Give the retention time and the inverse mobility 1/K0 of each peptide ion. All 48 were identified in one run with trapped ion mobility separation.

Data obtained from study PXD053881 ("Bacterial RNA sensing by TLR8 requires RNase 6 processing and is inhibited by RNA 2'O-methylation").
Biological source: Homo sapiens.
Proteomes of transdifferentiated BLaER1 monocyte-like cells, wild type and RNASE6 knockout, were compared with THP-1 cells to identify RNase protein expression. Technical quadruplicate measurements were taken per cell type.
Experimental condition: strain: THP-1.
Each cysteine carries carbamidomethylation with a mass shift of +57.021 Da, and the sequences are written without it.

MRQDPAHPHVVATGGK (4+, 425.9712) RT 7.0 min; 1/K0 = 0.787
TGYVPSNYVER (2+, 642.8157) RT 33.5 min; 1/K0 = 0.935
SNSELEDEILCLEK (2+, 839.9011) RT 75.4 min; 1/K0 = 1.052
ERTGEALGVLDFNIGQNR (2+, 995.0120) RT 94.5 min; 1/K0 = 1.145
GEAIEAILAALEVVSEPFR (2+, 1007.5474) RT 95.4 min; 1/K0 = 1.160
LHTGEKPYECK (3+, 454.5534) RT 6.3 min; 1/K0 = 0.777
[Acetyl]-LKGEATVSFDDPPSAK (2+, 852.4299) RT 42.8 min; 1/K0 = 1.064
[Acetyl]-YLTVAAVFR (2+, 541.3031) RT 86.9 min; 1/K0 = 0.897
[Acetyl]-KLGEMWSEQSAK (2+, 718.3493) RT 38.0 min; 1/K0 = 0.990
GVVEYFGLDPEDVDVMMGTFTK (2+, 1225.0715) RT 93.1 min; 1/K0 = 1.319
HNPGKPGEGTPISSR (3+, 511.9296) RT 6.9 min; 1/K0 = 0.801
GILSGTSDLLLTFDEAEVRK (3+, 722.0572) RT 85.0 min; 1/K0 = 0.928
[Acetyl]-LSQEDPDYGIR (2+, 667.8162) RT 42.2 min; 1/K0 = 0.945
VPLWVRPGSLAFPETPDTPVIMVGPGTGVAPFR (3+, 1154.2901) RT 89.3 min; 1/K0 = 1.069
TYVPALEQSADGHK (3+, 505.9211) RT 27.6 min; 1/K0 = 0.816
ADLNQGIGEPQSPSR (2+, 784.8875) RT 27.3 min; 1/K0 = 1.007
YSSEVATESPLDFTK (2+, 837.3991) RT 60.1 min; 1/K0 = 1.040
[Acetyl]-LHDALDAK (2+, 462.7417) RT 17.0 min; 1/K0 = 0.834
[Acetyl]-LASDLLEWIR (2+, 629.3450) RT 91.7 min; 1/K0 = 0.947
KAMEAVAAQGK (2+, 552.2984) RT 6.6 min; 1/K0 = 0.879
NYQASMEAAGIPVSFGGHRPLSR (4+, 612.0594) RT 59.3 min; 1/K0 = 0.904
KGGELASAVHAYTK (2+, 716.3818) RT 19.2 min; 1/K0 = 0.988
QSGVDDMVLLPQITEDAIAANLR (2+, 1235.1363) RT 92.1 min; 1/K0 = 1.298
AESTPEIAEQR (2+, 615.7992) RT 15.3 min; 1/K0 = 0.897
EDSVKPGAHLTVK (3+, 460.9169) RT 10.8 min; 1/K0 = 0.794
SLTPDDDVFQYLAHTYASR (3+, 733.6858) RT 83.7 min; 1/K0 = 0.934
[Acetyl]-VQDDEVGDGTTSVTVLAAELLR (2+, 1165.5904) RT 93.3 min; 1/K0 = 1.262
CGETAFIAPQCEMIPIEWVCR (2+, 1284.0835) RT 88.0 min; 1/K0 = 1.307
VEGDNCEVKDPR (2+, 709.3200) RT 8.3 min; 1/K0 = 0.961
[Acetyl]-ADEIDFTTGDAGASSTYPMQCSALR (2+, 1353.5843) RT 80.2 min; 1/K0 = 1.317
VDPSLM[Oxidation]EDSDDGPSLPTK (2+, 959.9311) RT 46.0 min; 1/K0 = 1.120
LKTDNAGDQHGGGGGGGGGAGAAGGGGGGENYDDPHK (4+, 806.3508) RT 7.7 min; 1/K0 = 1.081
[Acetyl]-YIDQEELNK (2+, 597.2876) RT 45.4 min; 1/K0 = 0.874
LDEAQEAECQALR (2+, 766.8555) RT 33.2 min; 1/K0 = 0.988
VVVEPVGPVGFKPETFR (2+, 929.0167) RT 65.1 min; 1/K0 = 1.148
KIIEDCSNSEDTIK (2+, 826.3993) RT 12.0 min; 1/K0 = 1.085
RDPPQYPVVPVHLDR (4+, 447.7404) RT 44.9 min; 1/K0 = 0.759
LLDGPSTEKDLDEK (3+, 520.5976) RT 26.6 min; 1/K0 = 0.807
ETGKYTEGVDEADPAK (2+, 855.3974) RT 17.3 min; 1/K0 = 1.016
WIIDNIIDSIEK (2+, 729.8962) RT 91.7 min; 1/K0 = 0.989
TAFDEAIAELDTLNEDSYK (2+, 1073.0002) RT 88.0 min; 1/K0 = 1.189
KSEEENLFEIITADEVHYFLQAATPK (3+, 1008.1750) RT 94.2 min; 1/K0 = 1.205
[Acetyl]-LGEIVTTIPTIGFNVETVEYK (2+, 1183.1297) RT 91.4 min; 1/K0 = 1.283
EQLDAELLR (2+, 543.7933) RT 48.5 min; 1/K0 = 0.867
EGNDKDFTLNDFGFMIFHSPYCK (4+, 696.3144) RT 86.1 min; 1/K0 = 0.958
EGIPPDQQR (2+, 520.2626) RT 10.3 min; 1/K0 = 0.835
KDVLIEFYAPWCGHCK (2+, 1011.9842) RT 69.5 min; 1/K0 = 1.161
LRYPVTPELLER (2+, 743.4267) RT 57.9 min; 1/K0 = 1.021